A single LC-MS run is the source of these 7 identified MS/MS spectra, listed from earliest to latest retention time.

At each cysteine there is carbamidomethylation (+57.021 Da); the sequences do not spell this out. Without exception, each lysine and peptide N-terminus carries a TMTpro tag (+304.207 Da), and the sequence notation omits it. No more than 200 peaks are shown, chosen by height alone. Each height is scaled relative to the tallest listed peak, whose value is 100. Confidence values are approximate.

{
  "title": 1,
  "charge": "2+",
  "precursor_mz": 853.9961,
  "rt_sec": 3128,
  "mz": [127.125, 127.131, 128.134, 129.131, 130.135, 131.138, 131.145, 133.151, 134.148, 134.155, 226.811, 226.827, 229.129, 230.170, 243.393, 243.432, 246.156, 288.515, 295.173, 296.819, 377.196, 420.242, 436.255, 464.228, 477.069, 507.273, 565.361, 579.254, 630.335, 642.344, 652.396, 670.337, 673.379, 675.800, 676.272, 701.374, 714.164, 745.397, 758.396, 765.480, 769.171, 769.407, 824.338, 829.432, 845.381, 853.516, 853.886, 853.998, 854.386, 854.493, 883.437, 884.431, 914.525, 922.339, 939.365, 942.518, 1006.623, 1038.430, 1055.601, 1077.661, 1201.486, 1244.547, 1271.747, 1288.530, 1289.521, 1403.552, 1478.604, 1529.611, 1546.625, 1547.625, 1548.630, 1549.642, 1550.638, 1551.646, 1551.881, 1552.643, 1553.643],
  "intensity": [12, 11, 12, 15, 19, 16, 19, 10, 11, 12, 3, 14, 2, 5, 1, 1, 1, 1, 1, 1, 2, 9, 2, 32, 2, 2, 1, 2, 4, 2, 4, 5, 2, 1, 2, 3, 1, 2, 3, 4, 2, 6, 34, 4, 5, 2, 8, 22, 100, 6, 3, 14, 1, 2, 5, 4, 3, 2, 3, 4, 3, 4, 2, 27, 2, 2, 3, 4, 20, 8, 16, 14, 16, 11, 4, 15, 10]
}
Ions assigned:
m/z 565.361: y3 +GGK
m/z 652.396: y4 +S
m/z 765.480: y5 +I
m/z 1006.623: y8 +GAI
m/z 1077.661: y9 +A
m/z 1271.747: y11 +GH
m/z 436.255: b1 +M
m/z 630.335: b3 +GH
m/z 701.374: b4 +A
m/z 758.396: b5 +G
m/z 829.432: b6 +A
m/z 942.518: b7 +I
m/z 1055.601: b8 +I
m/z 673.379: a4
m/z 914.525: a7
m/z 853.998: parent^2
m/z 127.125: reporter
m/z 127.131: reporter
m/z 128.134: reporter
m/z 129.131: reporter
m/z 130.135: reporter
m/z 131.138: reporter
m/z 131.145: reporter
m/z 133.151: reporter
m/z 134.148: reporter
m/z 134.155: reporter
m/z 854.493: parent^2 isotope
Rank 1: MGHAGAIISGGK
Match confidence: 0.90
Next best: none found
Apparently also in the isolation window: DSYVDMNDSMAR, 2+, precursor 854.38. Ions: y2 246.156, y3 377.196, y4 464.228, b2 507.273, y5 579.254, b3 670.337, b4 769.407, y7 824.338, b5 884.431, y8 939.365, y9 1038.430, b8 1244.547, y11 1288.530

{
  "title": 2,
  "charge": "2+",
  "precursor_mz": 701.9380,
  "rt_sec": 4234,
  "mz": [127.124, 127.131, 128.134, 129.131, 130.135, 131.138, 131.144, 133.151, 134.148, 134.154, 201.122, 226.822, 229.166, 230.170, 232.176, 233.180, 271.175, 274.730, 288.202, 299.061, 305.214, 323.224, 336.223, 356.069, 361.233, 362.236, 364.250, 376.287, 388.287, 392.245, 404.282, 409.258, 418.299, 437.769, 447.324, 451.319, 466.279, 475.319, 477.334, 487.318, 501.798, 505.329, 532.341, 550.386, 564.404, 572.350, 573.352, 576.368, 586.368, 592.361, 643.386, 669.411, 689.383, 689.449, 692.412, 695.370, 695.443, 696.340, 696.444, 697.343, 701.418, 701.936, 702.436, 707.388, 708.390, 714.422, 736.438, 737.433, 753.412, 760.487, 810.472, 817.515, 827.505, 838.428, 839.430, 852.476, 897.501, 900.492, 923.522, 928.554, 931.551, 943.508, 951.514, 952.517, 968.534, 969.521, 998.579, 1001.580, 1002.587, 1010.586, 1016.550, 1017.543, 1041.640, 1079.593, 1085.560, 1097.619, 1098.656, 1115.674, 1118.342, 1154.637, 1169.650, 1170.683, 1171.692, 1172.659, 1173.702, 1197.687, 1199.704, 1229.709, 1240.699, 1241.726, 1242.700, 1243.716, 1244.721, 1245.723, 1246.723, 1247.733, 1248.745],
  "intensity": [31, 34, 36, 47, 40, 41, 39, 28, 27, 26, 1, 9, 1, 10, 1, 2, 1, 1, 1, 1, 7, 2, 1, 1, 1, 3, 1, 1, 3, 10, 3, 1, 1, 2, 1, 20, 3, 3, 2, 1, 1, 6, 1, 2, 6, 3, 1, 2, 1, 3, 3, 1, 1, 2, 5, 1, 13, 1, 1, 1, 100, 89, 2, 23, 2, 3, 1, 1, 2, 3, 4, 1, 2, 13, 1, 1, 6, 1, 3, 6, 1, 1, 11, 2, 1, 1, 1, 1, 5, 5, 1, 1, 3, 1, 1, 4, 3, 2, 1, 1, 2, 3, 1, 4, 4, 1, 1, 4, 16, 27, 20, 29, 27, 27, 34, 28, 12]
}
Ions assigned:
m/z 288.202: y2 +IR
m/z 586.368: y6
m/z 643.386: y7 +G
m/z 714.422: y8 +A
m/z 827.505: y9 +L
m/z 928.554: y10 +T
m/z 1041.640: y11 +I
m/z 362.236: b1 +G
m/z 475.319: b2 +I
m/z 576.368: b3 +T
m/z 689.449: b4 +L
m/z 760.487: b5 +A
m/z 817.515: b6 +G
m/z 931.551: b8 +GG
m/z 1002.587: b9 +A
m/z 1115.674: b10 +L
m/z 271.175: y2-NH3
m/z 810.472: y9-NH3
m/z 447.324: a2
m/z 701.936: parent^2
m/z 305.214: cleaved tag
m/z 127.124: reporter
m/z 127.131: reporter
m/z 128.134: reporter
m/z 129.131: reporter
m/z 130.135: reporter
m/z 131.138: reporter
m/z 131.144: reporter
m/z 133.151: reporter
m/z 134.148: reporter
m/z 134.154: reporter
m/z 702.436: parent^2 isotope
Rank 1: GITLAGGGALIR
Match confidence: 0.90
Next best: none found
Apparently also in the isolation window: SLSDMLK, 2+, precursor 701.42. Ions: y1 451.319, b2 505.329, y2 564.404, b3 592.361, y3 695.443, b4 707.388, b5 838.428, y5 897.501, b6 951.514, y6 1010.586

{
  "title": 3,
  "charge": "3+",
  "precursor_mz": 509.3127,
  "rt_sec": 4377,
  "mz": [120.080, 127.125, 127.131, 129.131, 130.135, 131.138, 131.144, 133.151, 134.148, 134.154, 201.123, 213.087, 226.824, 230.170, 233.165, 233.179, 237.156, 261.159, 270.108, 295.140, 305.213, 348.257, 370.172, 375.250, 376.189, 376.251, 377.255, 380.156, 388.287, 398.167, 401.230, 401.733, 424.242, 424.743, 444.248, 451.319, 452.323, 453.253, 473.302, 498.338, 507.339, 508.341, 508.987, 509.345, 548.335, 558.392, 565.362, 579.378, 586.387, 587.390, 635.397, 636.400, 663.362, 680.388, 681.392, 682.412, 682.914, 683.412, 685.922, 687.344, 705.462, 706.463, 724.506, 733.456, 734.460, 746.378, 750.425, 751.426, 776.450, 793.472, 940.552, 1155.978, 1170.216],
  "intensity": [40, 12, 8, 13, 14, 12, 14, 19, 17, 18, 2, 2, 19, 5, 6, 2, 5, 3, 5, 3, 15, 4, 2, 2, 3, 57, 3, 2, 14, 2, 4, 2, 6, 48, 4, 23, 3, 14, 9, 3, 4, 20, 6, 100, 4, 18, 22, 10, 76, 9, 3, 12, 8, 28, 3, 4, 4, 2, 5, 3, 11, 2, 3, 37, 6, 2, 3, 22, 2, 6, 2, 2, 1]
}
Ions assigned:
m/z 451.319: y1 +K
m/z 565.362: y2 +N
m/z 680.388: y3 +D
m/z 793.472: y4 +L
m/z 376.251: b1 +A
m/z 473.302: b2 +P
m/z 586.387: b3 +I
m/z 733.456: b4 +F
m/z 548.335: y2-NH3
m/z 663.362: y3-NH3
m/z 776.450: y4-NH3
m/z 348.257: a1
m/z 558.392: a3
m/z 705.462: a4
m/z 233.165: internal IF-CO
m/z 261.159: internal IF
m/z 376.189: internal FLD
m/z 120.080: Imm-F
m/z 305.213: cleaved tag
m/z 127.125: reporter
m/z 127.131: reporter
m/z 129.131: reporter
m/z 130.135: reporter
m/z 131.138: reporter
m/z 131.144: reporter
m/z 133.151: reporter
m/z 134.148: reporter
m/z 134.154: reporter
m/z 377.255: b1 isotope
m/z 452.323: y1 isotope
m/z 587.390: b3 isotope
m/z 681.392: y3 isotope
m/z 706.463: a4 isotope
m/z 734.460: b4 isotope
Rank 1: APIFLDNK
Match confidence: 0.99
Next best: none found

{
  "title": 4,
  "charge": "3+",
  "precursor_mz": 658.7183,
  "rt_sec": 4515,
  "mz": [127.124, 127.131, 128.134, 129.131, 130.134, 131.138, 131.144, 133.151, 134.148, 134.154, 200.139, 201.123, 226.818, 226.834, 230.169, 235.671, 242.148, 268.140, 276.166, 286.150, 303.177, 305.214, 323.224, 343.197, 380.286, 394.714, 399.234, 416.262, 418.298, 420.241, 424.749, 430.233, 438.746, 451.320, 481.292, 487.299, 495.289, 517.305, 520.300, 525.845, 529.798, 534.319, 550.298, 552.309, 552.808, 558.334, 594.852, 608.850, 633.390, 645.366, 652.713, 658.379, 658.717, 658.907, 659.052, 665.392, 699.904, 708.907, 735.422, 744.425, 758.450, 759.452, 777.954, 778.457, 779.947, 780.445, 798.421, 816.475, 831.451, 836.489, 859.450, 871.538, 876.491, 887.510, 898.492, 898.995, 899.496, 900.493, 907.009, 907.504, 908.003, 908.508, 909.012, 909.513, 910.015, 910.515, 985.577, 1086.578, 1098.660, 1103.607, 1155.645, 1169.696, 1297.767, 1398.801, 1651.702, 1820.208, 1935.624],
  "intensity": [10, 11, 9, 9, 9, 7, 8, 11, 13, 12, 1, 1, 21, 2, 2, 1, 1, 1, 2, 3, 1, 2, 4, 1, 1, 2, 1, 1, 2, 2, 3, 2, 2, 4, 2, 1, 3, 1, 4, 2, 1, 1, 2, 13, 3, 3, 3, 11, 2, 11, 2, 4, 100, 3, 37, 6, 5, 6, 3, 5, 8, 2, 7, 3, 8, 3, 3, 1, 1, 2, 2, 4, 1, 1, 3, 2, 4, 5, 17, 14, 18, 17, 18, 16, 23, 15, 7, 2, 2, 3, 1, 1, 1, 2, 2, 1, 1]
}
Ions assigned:
m/z 303.177: y2 +QR
m/z 416.262: y3 +I
m/z 487.299: y4 +A
m/z 558.334: y5 +A
m/z 645.366: y6 +S
m/z 758.450: y7 +L
m/z 871.538: y8 +I
m/z 985.577: y9 +N
m/z 1098.660: y10 +L
m/z 1169.696: y11 +A
m/z 1297.767: y12 +Q
m/z 1398.801: y13 +T
m/z 699.904: y13^2
m/z 777.954: y14^2 +R
m/z 420.241: b1 +D
m/z 876.491: b5
m/z 438.746: b5^2
m/z 495.289: b6^2 +L
m/z 1103.607: b7 +N
m/z 552.309: b7^2
m/z 608.850: b8^2 +I
m/z 665.392: b9^2 +L
m/z 708.907: b10^2 +S
m/z 744.425: b11^2 +A
m/z 779.947: b12^2 +A
m/z 836.489: b13^2 +I
m/z 286.150: y2-NH3
m/z 399.234: y3-NH3
m/z 394.714: b4-NH3^2
m/z 859.450: b5-NH3
m/z 430.233: b5-NH3^2
m/z 1086.578: b7-NH3
m/z 735.422: b11-H2O^2
m/z 652.713: parent-H2O^3
m/z 658.717: parent^3
m/z 201.123: internal LS
m/z 242.148: internal IQ
m/z 343.197: internal LSAA
m/z 305.214: cleaved tag
m/z 127.124: reporter
m/z 127.131: reporter
m/z 128.134: reporter
m/z 129.131: reporter
m/z 130.134: reporter
m/z 131.138: reporter
m/z 131.144: reporter
m/z 133.151: reporter
m/z 134.148: reporter
m/z 134.154: reporter
m/z 552.808: b7^2 isotope
m/z 659.052: parent^3 isotope
m/z 759.452: y7 isotope
m/z 778.457: y14^2 isotope
m/z 780.445: b12^2 isotope
Rank 1: DRTQALNILSAAIQR
Match confidence: 0.99
Next best: none found

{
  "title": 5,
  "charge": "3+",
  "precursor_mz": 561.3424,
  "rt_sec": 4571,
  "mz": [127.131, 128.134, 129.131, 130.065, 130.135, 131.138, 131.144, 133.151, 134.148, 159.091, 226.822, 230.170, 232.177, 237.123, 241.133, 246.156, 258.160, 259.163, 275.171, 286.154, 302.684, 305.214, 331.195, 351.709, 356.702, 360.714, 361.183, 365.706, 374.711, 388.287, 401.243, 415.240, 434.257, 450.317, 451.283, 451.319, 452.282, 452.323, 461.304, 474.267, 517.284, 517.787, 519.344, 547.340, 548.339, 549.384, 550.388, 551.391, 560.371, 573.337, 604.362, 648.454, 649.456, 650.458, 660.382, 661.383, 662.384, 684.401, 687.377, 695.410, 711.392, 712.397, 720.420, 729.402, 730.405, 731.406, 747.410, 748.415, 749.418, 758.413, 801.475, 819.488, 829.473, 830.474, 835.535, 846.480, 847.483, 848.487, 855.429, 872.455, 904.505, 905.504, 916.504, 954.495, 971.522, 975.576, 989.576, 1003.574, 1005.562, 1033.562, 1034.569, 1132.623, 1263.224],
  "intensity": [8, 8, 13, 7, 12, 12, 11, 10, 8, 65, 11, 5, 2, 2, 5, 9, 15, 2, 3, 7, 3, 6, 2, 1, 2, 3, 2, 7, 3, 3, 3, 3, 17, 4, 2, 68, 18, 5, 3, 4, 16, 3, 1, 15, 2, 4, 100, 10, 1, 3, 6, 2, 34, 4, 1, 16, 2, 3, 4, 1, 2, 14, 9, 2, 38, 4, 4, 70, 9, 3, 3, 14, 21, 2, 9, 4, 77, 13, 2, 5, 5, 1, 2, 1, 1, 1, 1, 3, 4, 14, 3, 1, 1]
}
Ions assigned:
m/z 451.319: y1 +K
m/z 550.388: y2 +V
m/z 649.456: y3 +V
m/z 835.535: y4 +W
m/z 434.257: b1 +E
m/z 547.340: b2 +I
m/z 604.362: b3 +G
m/z 661.383: b4 +G
m/z 748.415: b5 +S
m/z 847.483: b6 +V
m/z 1033.562: b7 +W
m/z 1132.623: b8 +V
m/z 730.405: b5-H2O
m/z 829.473: b6-H2O
m/z 519.344: a2
m/z 720.420: a5
m/z 819.488: a6
m/z 1005.562: a7
m/z 258.160: internal VW-CO
m/z 286.154: internal VW
m/z 159.091: Imm-W
m/z 305.214: cleaved tag
m/z 127.131: reporter
m/z 128.134: reporter
m/z 129.131: reporter
m/z 130.135: reporter
m/z 131.138: reporter
m/z 131.144: reporter
m/z 133.151: reporter
m/z 134.148: reporter
m/z 259.163: internal VW-CO isotope
m/z 452.323: y1 isotope
m/z 548.339: b2 isotope
m/z 551.391: y2 isotope
m/z 650.458: y3 isotope
m/z 662.384: b4 isotope
m/z 731.406: b5-H2O isotope
m/z 749.418: b5 isotope
m/z 830.474: b6-H2O isotope
m/z 848.487: b6 isotope
m/z 1034.569: b7 isotope
Rank 1: EIGGSVWVVK
Match confidence: 0.99
Next best: none found
Apparently also in the isolation window: FPYVNANVIDAR, 3+, precursor 561.64. Ions: y2 246.156, y3 361.183, y4 474.267, y5 573.337, y6 687.377, b3 712.397, y7 758.413, y8 872.455, y9 971.522

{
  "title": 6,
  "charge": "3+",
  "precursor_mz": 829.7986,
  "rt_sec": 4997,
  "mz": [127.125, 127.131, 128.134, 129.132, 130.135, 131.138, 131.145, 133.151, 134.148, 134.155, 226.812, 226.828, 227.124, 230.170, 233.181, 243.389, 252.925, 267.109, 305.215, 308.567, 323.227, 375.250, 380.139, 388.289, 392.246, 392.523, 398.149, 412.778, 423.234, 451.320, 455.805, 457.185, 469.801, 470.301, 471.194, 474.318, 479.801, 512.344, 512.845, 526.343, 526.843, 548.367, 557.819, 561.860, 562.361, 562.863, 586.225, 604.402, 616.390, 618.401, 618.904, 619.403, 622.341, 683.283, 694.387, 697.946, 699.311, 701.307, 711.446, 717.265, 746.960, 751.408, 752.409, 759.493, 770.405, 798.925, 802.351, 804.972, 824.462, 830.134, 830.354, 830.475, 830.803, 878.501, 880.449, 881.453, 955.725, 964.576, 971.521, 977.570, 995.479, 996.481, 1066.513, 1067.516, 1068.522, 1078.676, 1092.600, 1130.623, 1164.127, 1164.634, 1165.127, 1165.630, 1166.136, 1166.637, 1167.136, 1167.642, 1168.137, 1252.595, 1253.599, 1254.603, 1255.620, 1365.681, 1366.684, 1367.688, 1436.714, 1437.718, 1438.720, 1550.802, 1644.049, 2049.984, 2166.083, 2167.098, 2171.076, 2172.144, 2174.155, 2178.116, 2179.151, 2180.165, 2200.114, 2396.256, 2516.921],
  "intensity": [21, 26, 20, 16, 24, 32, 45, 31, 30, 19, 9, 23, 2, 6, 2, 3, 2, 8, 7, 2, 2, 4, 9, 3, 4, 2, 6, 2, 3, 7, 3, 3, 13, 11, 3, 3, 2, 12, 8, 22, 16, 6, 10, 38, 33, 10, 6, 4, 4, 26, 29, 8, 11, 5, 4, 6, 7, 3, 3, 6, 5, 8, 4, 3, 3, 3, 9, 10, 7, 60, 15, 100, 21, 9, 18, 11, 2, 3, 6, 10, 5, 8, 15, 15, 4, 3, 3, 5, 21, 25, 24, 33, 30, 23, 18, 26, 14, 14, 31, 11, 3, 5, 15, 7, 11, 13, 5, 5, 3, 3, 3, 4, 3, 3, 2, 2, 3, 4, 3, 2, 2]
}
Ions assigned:
m/z 423.234: y3 +FTR
m/z 751.408: y6 +VQT
m/z 880.449: y7 +E
m/z 995.479: y8 +D
m/z 1066.513: y9 +A
m/z 1252.595: y10 +W
m/z 1365.681: y11 +I
m/z 1436.714: y12 +A
m/z 392.246: b1 +S
m/z 412.778: b2^2 +K
m/z 469.801: b3^2 +N
m/z 526.343: b4^2 +I
m/z 561.860: b5^2 +A
m/z 618.401: b6^2 +I
m/z 711.446: b7^2 +W
m/z 746.960: b8^2 +A
m/z 305.215: cleaved tag
m/z 127.125: reporter
m/z 127.131: reporter
m/z 128.134: reporter
m/z 129.132: reporter
m/z 130.135: reporter
m/z 131.138: reporter
m/z 131.145: reporter
m/z 133.151: reporter
m/z 134.148: reporter
m/z 134.155: reporter
m/z 470.301: b3^2 isotope
m/z 526.843: b4^2 isotope
m/z 562.361: b5^2 isotope
m/z 562.863: b5^2 2nd isotope
m/z 618.904: b6^2 isotope
m/z 619.403: b6^2 2nd isotope
m/z 752.409: y6 isotope
m/z 881.453: y7 isotope
m/z 1067.516: y9 isotope
m/z 1068.522: y9 2nd isotope
m/z 1437.718: y12 isotope
m/z 1438.720: y12 2nd isotope
Rank 1: SKNIAIWADEVQTFTR
Match confidence: 0.99
Next best: none found

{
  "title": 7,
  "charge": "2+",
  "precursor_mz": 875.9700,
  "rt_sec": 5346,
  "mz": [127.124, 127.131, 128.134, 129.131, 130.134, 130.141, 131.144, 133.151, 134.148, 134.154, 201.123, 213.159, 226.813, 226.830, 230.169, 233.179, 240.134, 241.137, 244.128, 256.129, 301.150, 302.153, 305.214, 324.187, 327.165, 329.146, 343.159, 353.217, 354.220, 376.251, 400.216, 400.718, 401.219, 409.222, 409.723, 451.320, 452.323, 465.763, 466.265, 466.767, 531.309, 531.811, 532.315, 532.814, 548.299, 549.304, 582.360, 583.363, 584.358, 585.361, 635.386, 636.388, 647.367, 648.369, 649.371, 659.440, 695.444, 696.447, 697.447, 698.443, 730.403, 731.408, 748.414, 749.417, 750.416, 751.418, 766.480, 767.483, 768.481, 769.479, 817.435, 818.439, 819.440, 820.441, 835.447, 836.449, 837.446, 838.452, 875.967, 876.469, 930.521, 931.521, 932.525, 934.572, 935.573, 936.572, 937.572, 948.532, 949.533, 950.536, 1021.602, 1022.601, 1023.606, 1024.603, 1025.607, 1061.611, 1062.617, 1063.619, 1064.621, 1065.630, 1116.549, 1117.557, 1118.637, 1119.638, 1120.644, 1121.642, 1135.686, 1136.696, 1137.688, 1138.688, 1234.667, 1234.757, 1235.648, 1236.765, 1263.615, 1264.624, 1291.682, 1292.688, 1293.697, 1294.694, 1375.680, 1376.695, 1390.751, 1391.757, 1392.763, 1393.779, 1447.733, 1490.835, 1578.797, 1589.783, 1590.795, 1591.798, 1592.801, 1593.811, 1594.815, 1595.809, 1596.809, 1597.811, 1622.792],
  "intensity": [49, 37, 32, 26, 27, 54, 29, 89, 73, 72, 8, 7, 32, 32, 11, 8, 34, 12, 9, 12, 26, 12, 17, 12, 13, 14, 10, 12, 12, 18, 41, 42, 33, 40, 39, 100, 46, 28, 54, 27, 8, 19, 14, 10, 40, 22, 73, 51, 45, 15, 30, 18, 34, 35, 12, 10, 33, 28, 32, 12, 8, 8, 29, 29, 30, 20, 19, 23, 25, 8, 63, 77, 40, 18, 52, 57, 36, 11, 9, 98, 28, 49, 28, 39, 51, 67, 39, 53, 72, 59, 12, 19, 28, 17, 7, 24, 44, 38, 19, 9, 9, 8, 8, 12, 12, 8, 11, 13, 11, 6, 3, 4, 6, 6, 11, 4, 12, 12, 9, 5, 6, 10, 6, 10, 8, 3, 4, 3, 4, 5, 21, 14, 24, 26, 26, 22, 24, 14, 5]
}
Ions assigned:
m/z 635.386: y5
m/z 750.416: y6 +D
m/z 1375.680: y11
m/z 376.251: b1 +A
m/z 1116.549: b7
m/z 1263.615: b8 +F
m/z 1376.695: b9 +L
m/z 875.967: parent^2
m/z 305.214: cleaved tag
m/z 127.124: reporter
m/z 127.131: reporter
m/z 128.134: reporter
m/z 129.131: reporter
m/z 130.134: reporter
m/z 130.141: reporter
m/z 131.144: reporter
m/z 133.151: reporter
m/z 134.148: reporter
m/z 134.154: reporter
m/z 636.388: y5 isotope
m/z 751.418: y6 isotope
m/z 1117.557: b7 isotope
m/z 1264.624: b8 isotope
Rank 1: ALYSFDDFLISR
Match confidence: 0.90
Next best: none found

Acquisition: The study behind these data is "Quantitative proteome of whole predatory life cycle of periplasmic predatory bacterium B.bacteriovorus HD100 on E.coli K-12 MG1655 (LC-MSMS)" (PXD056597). Sample origin: Bdellovibrio bacteriovorus HD100. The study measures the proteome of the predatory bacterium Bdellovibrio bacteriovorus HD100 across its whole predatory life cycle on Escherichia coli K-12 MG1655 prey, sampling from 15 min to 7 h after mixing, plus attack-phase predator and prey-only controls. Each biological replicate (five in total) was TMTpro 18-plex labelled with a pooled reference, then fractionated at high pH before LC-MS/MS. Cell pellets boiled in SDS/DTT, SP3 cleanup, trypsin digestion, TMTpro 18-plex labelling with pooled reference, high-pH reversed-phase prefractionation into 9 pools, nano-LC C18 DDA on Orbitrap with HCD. Conditions of this sample: strain: HD100 and K-12 MG1655; material: cell pellet; genotype: wild type; medium: Ca/HEPES buffer. Protease for the digest: trypsin. Instrument of acquisition: Orbitrap Fusion Lumos.